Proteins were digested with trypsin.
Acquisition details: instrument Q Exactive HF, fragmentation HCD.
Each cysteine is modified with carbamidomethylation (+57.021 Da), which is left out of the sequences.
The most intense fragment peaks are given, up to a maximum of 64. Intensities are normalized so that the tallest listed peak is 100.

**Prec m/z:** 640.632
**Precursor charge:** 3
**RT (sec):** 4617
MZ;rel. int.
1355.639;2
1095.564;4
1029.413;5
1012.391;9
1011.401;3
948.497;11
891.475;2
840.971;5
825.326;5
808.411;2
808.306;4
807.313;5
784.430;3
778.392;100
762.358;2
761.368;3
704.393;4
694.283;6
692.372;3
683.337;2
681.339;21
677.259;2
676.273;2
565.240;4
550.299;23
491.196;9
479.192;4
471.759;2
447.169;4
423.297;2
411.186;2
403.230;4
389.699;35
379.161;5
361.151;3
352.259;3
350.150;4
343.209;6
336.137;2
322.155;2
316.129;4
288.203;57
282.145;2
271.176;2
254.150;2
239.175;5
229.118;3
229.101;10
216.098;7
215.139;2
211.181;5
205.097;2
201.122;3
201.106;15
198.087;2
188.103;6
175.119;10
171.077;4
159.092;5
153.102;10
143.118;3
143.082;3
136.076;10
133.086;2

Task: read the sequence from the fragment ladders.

Precursor m/z 640.632, charge 3+, neutral mass 1918.874 Da.

y ions, from the C-terminus, starting at water plus a proton (19.018):
y1 175.119: +156.101 = R
y2 288.203: +113.084 = L/I
y3 403.230: +115.027 = D
y4 550.299: +147.069 = F
y5 681.339: +131.040 = M
y6 778.392: +97.053 = P
y7 891.475: +113.083 = L/I
y8 948.497: +57.022 = G
y9 1095.564: +147.067 = F
y11 1355.639: +260.075 = a gap that could be E + M
Intact peptide (MH+) less the final y ion: 564.24 = an unread stretch

b series | from N-terminus | start H+ (1.007):
b2 216.098: +215.091 = a gap that could be N + T, or Q + S
b3 379.161: +163.063 = Y
b4 565.240: +186.079 = W
b5 694.283: +129.043 = E
b6 825.326: +131.043 = M
b8 1029.413: +204.087 = a gap that could be F + G

These singly charged ions give only part of the sequence: [gap 215.091]YWEMFGLPMFDLR. L is written for L/I.

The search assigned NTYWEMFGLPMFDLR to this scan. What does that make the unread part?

- NT: calculated 215.091, observed 215.091
Calculated mass 1918.875 Da; observed 1918.874 Da.

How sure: 99%
Peak labels:
- 175.12: y1
- 288.20: y2
- 403.23: y3
- 550.30: y4
- 681.34: y5
- 778.39: y6
- 389.70: y6^2
- 891.48: y7
- 948.50: y8
- 1095.56: y9
- 1355.64: y11
- 216.10: b2
- 379.16: b3
- 565.24: b4
- 694.28: b5
- 825.33: b6
- 1029.41: b8
- 271.18: y2-NH3
- 761.37: y6-NH3
- 762.36: y12-H2O^2
- 198.09: b2-H2O
- 361.15: b3-H2O
- 676.27: b5-H2O
- 677.26: b5-NH3
- 807.31: b6-H2O
- 1011.40: b8-H2O
- 1012.39: b8-NH3
- 188.10: a2
- 201.11: int(PM-CO)
- 201.12: int(DL-CO)
- 205.10: int(FG)
- 229.10: int(PM)
- 229.12: int(DL)
- 316.13: int(WE)
- 322.16: int(YW-CO)
- 336.14: int(MFG)
- 350.15: int(YW)
- 447.17: int(WEM)
- 479.19: int(YWE)
- 491.20: int(PMFD)
- 136.08: imm. Y
- 159.09: imm. W